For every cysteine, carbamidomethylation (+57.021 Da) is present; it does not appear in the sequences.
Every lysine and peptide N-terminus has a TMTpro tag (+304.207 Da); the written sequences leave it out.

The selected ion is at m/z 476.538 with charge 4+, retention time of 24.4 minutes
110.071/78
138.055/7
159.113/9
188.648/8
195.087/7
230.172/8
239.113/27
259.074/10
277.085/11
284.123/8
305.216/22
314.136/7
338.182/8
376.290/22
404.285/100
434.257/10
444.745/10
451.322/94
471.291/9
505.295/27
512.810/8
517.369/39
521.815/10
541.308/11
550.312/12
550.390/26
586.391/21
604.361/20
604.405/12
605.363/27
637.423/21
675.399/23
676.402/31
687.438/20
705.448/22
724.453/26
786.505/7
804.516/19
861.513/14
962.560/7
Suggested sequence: VLSTVHTHSSVK - 99%
PTMs: only the fixed ones; Molecular formula: C72[13C]14H145N19[15N]4O24; Theoretical neutral mass: 1902.1184 Da; Matched intensity: 74%; Protein: Aminoacyl tRNA synthase complex-interacting multifunctional protein 2 (AIMP2, Q13155); Measured neutral mass: 1902.123 Da; Stretches of unproven order: none
Peak identities:
* 451.322 = y1
* 550.390 = y2
* 637.423 = y3
* 724.453 = y4
* 861.513 = y5
* 962.560 = y6
* 550.312 = y7 2+
* 404.285 = b1
* 517.369 = b2
* 604.405 = b3
* 705.448 = b4
* 804.516 = b5
* 471.291 = b6 2+
* 521.815 = b7 2+
* 541.308 = y7-H2O 2+
* 586.391 = b3-H2O
* 687.438 = b4-H2O
* 786.505 = b5-H2O
* 512.810 = b7-H2O 2+
* 376.290 = a1
* 239.113 = int. HT
* 338.182 = int. TVH
* 110.071 = H immonium
* 305.216 = tag ion

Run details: This sample is of Homo sapiens origin. Conditions of this sample: material: cells. enzyme=trypsin. Dissociation method: HCD.